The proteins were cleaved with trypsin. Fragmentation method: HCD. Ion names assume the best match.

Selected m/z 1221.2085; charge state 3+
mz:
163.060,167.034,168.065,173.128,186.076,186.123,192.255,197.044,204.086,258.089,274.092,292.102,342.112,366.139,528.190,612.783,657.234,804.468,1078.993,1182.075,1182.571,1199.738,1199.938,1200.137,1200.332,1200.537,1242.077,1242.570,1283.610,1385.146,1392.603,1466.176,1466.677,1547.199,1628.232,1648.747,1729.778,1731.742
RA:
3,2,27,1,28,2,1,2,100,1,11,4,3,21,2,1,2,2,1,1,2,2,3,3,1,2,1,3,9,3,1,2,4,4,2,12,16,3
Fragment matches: no ion series assigned
Leading candidate: none found
Observed mass: 3660.604 Da